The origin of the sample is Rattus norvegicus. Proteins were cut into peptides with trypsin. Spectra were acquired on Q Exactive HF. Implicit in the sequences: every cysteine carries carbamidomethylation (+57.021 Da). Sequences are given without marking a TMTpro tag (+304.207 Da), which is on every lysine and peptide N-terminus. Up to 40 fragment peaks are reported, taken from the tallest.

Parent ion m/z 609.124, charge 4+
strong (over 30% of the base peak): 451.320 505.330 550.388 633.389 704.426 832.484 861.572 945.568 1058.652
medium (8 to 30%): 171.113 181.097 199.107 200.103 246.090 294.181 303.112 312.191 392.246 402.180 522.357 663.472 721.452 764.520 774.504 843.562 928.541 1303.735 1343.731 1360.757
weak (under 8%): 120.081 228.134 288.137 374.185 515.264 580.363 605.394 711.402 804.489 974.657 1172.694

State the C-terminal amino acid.
That is lysine (K).

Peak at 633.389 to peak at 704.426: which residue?
It works out to 71.037, which fits alanine (A) (residue mass 71.037).

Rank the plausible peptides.
SLQAQLINMGVIPTLVK
Probability: 0.99
Close rivals: none found

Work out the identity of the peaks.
{"int PT-CO": 171.113, "int PT-H2O": 181.097, "int PT": 199.107, "int QA": 200.103, "int IN": 228.134, "int NM": 246.090, "int MGV": 288.137, "int IPT-H2O": 294.181, "int NMG": 303.112, "int IPT": 312.191, "b1": 392.246, "int NMGV": 402.180, "y1": 451.320, "b2": 505.330, "y2": 550.388, "a3": 605.394, "b3": 633.389, "y3": 663.472, "b4": 704.426, "y4": 764.520, "a5": 804.489, "b5": 832.484, "y5-H2O": 843.562, "y5": 861.572, "b6-NH3": 928.541, "b6": 945.568, "y6": 974.657, "b7": 1058.652, "b8": 1172.694, "b9": 1303.735, "b10-NH3": 1343.731, "b10": 1360.757}